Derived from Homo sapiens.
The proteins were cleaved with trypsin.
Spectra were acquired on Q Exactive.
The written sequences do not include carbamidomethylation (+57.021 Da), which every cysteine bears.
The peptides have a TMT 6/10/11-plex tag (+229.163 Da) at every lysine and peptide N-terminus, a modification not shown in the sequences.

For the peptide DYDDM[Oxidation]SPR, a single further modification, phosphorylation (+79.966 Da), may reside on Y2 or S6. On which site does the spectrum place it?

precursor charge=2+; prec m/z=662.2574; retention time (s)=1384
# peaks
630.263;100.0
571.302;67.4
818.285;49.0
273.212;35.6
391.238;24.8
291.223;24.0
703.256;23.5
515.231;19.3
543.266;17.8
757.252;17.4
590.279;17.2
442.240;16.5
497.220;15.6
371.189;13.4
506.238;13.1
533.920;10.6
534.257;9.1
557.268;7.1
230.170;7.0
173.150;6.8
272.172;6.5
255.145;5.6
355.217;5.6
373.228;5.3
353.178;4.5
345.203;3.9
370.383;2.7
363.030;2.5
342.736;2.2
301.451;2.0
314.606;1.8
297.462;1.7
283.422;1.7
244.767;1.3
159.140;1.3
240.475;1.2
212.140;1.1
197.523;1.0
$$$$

The modified residue is Y2: DY[Phospho]DDM[Oxidation]SPR. Supporting ion data: y4 at 506.238, b3 at 703.256 and b4 at 818.285. Fit: Y2, not S6.

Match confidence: 0.90
Annotated peaks: 230.17 = whole tag | 255.15 = y2-17 | 272.17 = y2 | 345.20 = b1 | 442.24 = y4-64 | 506.24 = y4 | 557.27 = y5-64 | 630.26 = prec-64(2+) | 703.26 = b3 | 818.29 = b4